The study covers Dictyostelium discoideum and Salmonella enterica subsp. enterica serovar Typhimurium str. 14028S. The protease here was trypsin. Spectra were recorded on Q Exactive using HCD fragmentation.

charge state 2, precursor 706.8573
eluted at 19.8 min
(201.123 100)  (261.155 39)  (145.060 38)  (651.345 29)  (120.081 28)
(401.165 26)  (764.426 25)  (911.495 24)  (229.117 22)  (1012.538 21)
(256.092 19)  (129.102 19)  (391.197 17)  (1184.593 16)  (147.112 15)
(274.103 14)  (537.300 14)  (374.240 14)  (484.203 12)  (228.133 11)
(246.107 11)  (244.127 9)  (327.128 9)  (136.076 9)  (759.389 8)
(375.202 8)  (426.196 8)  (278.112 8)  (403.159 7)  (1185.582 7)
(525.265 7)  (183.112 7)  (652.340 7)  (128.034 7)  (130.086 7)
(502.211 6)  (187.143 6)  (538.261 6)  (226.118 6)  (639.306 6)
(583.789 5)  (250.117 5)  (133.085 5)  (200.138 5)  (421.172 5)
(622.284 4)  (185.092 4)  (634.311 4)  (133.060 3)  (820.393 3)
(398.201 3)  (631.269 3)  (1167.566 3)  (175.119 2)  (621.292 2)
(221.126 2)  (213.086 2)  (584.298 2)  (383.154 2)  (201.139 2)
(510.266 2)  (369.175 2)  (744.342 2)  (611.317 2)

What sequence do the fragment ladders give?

The 2+ precursor ion, m/z 706.8573, has neutral mass 1411.700 Da.

y ions in order from the C-terminus, measured from water plus a proton (19.018):
y1 147.112: +128.094 = K
y2 261.155: +114.043 = N
y3 374.240: +113.085 = L/I
y4 537.300: +163.060 = Y
y5 651.345: +114.045 = N
y6 764.426: +113.081 = L/I
y7 911.495: +147.069 = F
y8 1012.538: +101.043 = T
y9 1184.593: +172.055 = D(+57.02)
Spacing between the final y ion and MH+: 228.11 = tentatively D + L/I, or E + V, order unknown

Series: b; read from: N-terminus; start: a proton (1.007):
b2 229.117: +228.110 = tentatively D + L/I, or E + V, or M + P, order unknown
b3 401.165: +172.048 = D(+57.02)
b4 502.211: +101.046 = T

What the steps support is [228.110]D[Carbamidomethyl]TFLNYLNK; they leave the rest open. Any L could be I.

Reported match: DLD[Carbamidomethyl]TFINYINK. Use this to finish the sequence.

228.110 = DL (calculated 228.111)
Calculated mass 1411.698 Da; observed 1411.700 Da.

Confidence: 90%
Labelled peaks: 120.081 immonium F, 129.102 y1-H2O, 130.086 y1-NH3, 136.076 immonium Y, 147.112 y1, 200.138 int. IN-CO, 201.123 a2, 228.133 int. IN, 229.117 b2, 244.127 y2-NH3, 246.107 int. D[Carbamidomethyl]T-CO, 250.117 int. NY-CO, 256.092 int. D[Carbamidomethyl]T-H2O, 261.155 y2, 274.103 int. D[Carbamidomethyl]T, 278.112 int. NY, 374.240 y3, 375.202 int. FIN, 383.154 b3-H2O, 391.197 int. INY, 401.165 b3, 403.159 int. D[Carbamidomethyl]TF-H2O, 421.172 int. D[Carbamidomethyl]TF, 484.203 b4-H2O, 502.211 b4, 537.300 y4, 538.261 int. FINY, 583.789 y9-H2O^2, 631.269 b5-H2O, 634.311 y5-NH3, 651.345 y5, 764.426 y6, 911.495 y7, 1012.538 y8, 1167.566 y9-NH3, 1184.593 y9